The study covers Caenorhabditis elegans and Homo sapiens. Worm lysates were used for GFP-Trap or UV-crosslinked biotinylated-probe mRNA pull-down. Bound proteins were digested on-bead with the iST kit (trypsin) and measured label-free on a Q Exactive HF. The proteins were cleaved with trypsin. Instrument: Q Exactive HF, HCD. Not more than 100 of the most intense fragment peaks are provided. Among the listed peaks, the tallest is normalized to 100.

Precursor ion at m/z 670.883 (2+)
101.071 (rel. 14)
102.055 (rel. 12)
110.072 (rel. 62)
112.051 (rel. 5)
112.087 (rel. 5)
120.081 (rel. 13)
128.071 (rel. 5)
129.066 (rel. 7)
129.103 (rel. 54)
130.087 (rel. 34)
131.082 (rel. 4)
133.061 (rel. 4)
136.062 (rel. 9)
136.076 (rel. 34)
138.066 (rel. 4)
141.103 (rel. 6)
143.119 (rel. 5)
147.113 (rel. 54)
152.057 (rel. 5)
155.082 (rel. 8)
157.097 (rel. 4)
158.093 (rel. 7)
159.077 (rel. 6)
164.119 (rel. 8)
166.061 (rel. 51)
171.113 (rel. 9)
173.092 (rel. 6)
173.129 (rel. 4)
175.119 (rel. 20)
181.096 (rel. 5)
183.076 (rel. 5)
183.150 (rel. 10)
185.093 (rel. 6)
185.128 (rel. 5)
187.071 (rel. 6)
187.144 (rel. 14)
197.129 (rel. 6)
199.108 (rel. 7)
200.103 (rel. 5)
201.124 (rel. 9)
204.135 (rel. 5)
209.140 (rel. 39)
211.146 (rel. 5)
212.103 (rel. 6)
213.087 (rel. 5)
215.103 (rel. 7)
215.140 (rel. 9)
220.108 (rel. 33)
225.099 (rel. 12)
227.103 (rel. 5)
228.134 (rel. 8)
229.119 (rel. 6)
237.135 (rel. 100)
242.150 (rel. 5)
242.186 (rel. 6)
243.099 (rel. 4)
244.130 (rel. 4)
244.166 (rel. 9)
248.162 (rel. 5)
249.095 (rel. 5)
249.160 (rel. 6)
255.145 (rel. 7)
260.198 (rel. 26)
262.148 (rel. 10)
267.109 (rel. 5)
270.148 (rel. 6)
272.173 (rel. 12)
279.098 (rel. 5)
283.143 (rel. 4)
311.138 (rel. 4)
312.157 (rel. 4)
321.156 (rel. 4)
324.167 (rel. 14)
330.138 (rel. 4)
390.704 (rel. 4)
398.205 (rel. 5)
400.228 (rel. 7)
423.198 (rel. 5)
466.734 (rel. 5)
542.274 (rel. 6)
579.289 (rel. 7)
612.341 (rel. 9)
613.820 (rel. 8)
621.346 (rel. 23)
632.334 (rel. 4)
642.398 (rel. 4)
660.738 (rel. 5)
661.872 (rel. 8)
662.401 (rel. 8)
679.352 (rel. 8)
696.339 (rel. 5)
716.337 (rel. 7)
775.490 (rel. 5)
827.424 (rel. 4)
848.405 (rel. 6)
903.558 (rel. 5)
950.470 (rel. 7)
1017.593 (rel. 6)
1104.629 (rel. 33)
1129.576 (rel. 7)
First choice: VHSNGAITSTILK, firm
Mods: none; Chemical formula: C58H101N17O19; Intensity explained: 45%; Backbone bonds with an ion: 9 of 12; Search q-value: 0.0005; Source protein: Protein tfg-1 (tfg-1, Q9U1W1); Protein positions: 2-14; Protein's organism: Caenorhabditis elegans; Measured neutral mass: 1339.751 Da; Stretches of unproven order: G5-A6, S9-I11
Assigned peaks: 147.113 y1 | 260.198 y2 | 662.401 y6 | 775.490 y7 | 903.558 y9 | 1017.593 y10 | 1104.629 y11 | 621.346 y12++ | 237.135 b2 | 324.167 b3 | 679.352 b7 | 390.704 b8++ | 129.103 y1-H2O | 130.087 y1-NH3 | 242.186 y2-H2O | 612.341 y12-H2O++ | 950.470 b10-H2O | 209.140 a2 | 661.872 parent-H2O++ | 242.150 internal-GAI | 110.072 imm. H